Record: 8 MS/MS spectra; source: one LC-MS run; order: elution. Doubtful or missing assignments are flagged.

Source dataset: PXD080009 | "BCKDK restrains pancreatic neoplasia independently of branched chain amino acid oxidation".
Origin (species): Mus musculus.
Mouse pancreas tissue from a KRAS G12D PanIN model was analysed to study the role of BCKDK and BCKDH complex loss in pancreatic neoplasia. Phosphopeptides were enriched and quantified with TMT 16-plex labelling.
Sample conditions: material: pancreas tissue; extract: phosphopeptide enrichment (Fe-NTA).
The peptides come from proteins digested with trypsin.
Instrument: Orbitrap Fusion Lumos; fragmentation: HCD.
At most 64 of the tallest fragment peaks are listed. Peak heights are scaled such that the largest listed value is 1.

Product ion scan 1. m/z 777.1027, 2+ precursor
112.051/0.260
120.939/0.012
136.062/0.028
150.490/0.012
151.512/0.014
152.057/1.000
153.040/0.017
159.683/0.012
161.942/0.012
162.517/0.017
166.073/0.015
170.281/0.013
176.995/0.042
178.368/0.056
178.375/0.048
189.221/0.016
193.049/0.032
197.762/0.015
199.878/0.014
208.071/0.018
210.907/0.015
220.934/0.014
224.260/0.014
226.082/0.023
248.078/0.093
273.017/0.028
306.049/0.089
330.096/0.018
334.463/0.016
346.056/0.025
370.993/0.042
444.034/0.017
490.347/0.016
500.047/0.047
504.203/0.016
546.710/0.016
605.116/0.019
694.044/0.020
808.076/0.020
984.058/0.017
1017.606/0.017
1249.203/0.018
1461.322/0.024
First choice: not identified
Observed mass: 1552.191 Da

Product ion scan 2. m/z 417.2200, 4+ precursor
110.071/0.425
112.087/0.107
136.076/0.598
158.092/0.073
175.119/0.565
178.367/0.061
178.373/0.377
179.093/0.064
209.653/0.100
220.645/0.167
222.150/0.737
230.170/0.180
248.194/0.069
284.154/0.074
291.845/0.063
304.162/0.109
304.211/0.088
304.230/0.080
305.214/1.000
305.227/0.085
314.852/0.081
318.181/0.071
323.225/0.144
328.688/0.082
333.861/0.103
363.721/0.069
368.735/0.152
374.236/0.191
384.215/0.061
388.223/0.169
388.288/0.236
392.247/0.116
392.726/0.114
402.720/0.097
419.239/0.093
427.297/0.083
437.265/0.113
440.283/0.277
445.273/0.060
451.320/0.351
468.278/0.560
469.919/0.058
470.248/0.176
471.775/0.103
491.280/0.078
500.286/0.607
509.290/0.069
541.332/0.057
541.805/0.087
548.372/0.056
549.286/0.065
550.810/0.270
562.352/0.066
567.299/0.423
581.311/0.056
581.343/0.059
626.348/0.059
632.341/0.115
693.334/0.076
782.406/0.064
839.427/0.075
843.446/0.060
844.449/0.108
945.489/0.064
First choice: [TMTpro]-YTGS[Phospho]HK[TMTpro]ER (fairly confident)
Mods: a TMTpro tag on the N-terminus, phosphorylation on S4 and a TMTpro tag on K6
Precursor mass error: -1.4 ppm
Explained intensity: 47%
Backbone bonds with an ion: 6 of 7
Protein's organism: Mus musculus
Observed mass: 1664.851 Da
Peak assignments: 110.071 (imm H), 112.087 (imm R-NH3), 136.076 (imm Y), 158.092 (y1-NH3), 175.119 (y1), 291.845 (y4+++), 304.162 (y2), 305.214 (whole tag), 368.735 (y3++), 392.726 (precursor-H3PO4++++), 437.265 (y4++), 440.283 (a1), 468.278 (b1), 471.775 (y5-H3PO4++), 500.286 (y6-H3PO4++), 541.332 (a2), 550.810 (y7-H3PO4++), 626.348 (b3)

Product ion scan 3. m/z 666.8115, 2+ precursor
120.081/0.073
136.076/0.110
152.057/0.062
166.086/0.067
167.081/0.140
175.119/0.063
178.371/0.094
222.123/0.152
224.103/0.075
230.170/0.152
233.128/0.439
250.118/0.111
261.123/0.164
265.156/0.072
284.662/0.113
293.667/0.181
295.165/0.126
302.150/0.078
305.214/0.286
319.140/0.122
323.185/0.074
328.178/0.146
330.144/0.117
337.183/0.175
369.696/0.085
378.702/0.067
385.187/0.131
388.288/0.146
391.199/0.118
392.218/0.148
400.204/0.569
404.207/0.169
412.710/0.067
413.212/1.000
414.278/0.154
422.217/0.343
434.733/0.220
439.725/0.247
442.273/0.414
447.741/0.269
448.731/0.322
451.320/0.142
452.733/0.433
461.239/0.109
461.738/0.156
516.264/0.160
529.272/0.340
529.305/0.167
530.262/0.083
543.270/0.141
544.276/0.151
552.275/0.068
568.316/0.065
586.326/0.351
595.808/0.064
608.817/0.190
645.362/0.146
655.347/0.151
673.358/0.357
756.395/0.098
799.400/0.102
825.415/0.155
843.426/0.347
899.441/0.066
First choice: no reliable match
Observed mass: 1331.608 Da

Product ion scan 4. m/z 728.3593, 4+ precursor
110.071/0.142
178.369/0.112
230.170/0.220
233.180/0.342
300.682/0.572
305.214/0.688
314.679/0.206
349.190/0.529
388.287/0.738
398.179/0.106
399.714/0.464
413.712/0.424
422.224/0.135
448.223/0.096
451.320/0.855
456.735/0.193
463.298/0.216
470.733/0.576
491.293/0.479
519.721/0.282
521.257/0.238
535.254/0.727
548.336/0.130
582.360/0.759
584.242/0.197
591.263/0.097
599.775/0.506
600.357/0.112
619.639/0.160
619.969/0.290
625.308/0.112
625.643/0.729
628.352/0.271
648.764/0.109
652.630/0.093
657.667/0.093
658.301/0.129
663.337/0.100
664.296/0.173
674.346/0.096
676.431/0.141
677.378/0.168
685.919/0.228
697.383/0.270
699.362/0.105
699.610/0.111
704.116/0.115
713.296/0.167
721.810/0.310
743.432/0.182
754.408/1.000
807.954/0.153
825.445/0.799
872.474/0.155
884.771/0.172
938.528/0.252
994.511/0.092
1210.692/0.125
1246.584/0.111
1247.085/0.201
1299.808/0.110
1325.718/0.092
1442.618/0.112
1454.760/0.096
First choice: no peptide assigned
Observed mass: 2909.408 Da

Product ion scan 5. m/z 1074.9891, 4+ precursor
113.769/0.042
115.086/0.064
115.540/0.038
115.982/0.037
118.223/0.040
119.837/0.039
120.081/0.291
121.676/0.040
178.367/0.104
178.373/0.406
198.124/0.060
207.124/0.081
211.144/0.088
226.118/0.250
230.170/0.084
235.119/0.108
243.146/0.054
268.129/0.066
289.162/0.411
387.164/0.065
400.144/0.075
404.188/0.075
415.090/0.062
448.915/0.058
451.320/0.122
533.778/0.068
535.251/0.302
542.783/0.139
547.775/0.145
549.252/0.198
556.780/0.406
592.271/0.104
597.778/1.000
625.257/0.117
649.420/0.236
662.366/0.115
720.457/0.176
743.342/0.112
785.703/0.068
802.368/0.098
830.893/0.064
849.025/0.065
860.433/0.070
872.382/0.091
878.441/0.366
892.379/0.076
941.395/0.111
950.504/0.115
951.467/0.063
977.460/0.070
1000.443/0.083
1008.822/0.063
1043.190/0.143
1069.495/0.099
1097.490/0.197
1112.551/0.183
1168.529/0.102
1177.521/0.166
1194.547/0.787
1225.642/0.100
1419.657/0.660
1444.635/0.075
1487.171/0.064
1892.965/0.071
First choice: no peptide assigned
Observed mass: 4295.927 Da

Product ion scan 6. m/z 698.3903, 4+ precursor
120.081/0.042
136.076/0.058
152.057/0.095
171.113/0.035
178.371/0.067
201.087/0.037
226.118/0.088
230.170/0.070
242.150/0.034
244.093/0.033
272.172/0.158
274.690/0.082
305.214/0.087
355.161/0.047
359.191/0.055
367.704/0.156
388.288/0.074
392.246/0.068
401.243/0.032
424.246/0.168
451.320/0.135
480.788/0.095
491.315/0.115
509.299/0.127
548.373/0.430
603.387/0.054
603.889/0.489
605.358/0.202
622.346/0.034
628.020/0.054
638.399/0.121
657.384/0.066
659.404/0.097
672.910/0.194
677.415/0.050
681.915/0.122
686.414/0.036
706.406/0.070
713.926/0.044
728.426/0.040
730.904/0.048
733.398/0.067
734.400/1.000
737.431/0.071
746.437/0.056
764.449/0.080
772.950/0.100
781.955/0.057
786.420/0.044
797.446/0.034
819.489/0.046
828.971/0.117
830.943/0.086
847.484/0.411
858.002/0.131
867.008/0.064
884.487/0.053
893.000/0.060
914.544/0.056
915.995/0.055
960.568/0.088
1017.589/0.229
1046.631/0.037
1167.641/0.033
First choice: [TMTpro]-SVNEILGLAESS[Phospho]PK[TMTpro]EPK[TMTpro] (confident)
Mods: a TMTpro tag on the N-terminus, phosphorylation on S12, a TMTpro tag on K14 and a TMTpro tag on K17
Precursor mass error: -2.7 ppm
Explained intensity: 62%
Backbone bonds with an ion: 13 of 16
Protein's organism: Mus musculus
Observed mass: 2789.532 Da
Peak assignments: 171.113 (internal-LG), 201.087 (internal-AE), 242.150 (internal-GLA), 244.093 (internal-NE), 274.690 (y2++), 305.214 (whole tag), 392.246 (b1), 451.320 (y1), 491.315 (b2), 548.373 (y2), 603.889 (y5++), 605.358 (b3), 638.399 (y6-H3PO4++), 659.404 (y3-H2O), 677.415 (y3), 681.915 (y7-H3PO4++), 706.406 (a4), 730.904 (y7++), 734.400 (b4), 746.437 (y8-H3PO4++), 781.955 (y9-H3PO4++), 786.420 (y8-H2O++), 819.489 (a5), 830.943 (y9++), 847.484 (b5), 867.008 (y11-H3PO4++), 915.995 (y11++), 960.568 (b6), 1017.589 (b7)

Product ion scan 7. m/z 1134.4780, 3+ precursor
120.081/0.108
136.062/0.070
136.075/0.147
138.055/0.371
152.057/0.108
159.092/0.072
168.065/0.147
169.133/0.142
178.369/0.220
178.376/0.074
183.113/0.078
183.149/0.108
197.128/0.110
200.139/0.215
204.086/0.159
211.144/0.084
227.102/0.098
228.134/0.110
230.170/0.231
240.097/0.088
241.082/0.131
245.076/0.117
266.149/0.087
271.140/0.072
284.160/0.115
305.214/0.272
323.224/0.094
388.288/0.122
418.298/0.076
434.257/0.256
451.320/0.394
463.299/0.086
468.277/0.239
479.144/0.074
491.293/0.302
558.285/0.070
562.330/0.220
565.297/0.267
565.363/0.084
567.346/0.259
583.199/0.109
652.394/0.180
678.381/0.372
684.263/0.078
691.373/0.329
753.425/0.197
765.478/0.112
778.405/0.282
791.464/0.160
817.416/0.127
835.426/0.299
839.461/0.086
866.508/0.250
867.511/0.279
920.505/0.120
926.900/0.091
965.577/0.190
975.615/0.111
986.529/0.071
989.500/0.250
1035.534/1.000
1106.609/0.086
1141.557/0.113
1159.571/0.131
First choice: [Acetyl]-SSDM[Oxidation]AADES[Phospho]EAPVLSEDEVWEFC[Carbamidomethyl]LDK[TMTpro] (doubtful) / [Acetyl]-SSDM[Oxidation]AADESEAPVLS[Phospho]EDEVWEFC[Carbamidomethyl]LDK[TMTpro] (doubtful)
The doubt is over which residue is modified.
Observed mass: 3400.412 Da
Peak assignments, taking the likeliest candidate: 120.081 (imm F), 159.092 (imm W), 305.214 (whole tag), 451.320 (y1), 479.144 (b4), 558.285 (y6++), 839.461 (y4), 986.529 (y5)

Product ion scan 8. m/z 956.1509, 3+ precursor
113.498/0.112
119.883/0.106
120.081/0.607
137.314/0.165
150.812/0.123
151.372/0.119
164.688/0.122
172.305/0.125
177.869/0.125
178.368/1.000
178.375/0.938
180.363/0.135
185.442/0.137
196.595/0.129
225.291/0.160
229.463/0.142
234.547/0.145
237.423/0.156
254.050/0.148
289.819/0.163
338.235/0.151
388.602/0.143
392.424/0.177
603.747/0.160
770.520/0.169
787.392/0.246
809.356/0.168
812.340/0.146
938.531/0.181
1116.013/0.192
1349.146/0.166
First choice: no confident match
Observed mass: 2865.431 Da